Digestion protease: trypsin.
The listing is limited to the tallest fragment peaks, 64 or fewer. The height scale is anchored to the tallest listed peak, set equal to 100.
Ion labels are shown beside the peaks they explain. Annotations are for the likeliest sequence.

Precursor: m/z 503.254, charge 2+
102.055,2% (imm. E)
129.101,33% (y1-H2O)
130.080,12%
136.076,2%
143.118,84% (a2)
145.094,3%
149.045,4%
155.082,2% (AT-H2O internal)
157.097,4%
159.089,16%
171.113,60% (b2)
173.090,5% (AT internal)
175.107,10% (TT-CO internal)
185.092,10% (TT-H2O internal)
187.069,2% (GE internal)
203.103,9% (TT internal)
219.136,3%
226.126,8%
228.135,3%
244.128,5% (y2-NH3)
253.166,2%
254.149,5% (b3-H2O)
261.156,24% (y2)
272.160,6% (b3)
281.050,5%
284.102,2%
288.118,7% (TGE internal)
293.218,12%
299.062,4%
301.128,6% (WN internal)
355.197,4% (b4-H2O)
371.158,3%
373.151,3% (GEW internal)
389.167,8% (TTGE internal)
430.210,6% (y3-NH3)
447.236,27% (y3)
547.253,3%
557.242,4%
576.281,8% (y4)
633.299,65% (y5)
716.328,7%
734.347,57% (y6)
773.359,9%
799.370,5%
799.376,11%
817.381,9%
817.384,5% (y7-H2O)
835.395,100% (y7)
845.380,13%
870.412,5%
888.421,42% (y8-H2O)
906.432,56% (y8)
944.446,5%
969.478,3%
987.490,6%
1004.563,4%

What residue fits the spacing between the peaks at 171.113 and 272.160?
Difference 101.047, in line with threonine (T) (residue mass 101.048).

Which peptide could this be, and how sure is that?
  VATTGEWNK: almost certain, 99%